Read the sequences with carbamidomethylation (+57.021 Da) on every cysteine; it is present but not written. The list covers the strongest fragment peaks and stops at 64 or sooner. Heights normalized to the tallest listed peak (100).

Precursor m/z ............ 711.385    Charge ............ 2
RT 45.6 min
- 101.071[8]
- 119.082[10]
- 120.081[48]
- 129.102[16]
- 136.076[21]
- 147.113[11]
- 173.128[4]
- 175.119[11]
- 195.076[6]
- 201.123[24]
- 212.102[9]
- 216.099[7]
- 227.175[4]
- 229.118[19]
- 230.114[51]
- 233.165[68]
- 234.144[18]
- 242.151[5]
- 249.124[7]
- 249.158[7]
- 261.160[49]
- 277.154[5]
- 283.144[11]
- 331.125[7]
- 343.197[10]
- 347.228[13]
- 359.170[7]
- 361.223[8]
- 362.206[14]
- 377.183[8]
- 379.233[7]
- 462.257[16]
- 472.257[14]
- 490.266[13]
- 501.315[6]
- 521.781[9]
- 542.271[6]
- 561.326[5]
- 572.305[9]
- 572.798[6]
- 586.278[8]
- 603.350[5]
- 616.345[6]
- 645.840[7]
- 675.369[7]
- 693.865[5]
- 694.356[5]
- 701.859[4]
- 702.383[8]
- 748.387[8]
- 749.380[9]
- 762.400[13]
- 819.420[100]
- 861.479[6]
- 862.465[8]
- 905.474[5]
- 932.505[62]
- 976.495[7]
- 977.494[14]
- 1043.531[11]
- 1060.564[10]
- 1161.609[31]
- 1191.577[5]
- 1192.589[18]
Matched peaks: 147.113 -> y1 +K | 234.144 -> y2 +S | 347.228 -> y3 +L | 462.257 -> y4 +D | 561.326 -> y5 +V | 675.369 -> y6 +N | 762.400 -> y7 +S | 819.420 -> y8 +G | 932.505 -> y9 +I | 1060.564 -> y10 +Q | 1161.609 -> y11 +T | 261.160 -> b2 +LF | 362.206 -> b3 +T | 490.266 -> b4 +Q | 603.350 -> b5 +I | 129.102 -> y1-18 | 1043.531 -> y10-17 | 521.781 -> y10-18^2 | 572.305 -> y11-18^2 | 572.798 -> y11-17^2 | 645.840 -> y12-18^2 | 472.257 -> b4-18 | 233.165 -> a2 | 702.383 -> p-18^2 | 173.128 -> int. LS-28 | 201.123 -> int. LS | 212.102 -> int. TQ-18 | 229.118 -> int. DL | 230.114 -> int. TQ | 242.151 -> int. QI | 249.124 -> int. FT | 343.197 -> int. TQI | 359.170 -> int. FTQ-18 | 377.183 -> int. FTQ | 101.071 -> immonium Q | 120.081 -> immonium F
Top hit: LFTQIGSNVDLSK (99%)
Modifications: none; Chemical formula: C63H104N16O21; Calculated mass: 1420.7562 Da; Explained intensity: 76%; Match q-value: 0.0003; Taxon: Psylliodes chrysocephalus; Neutral mass: 1420.755 Da; Residues the ladder does not order: L1-F2

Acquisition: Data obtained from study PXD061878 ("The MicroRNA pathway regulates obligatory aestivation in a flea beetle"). Source organism: Psylliodes chrysocephalus. The sample: material: whole body, adult females (pool of 4). Enzyme: trypsin. Fragmentation: HCD; instrument: Q Exactive.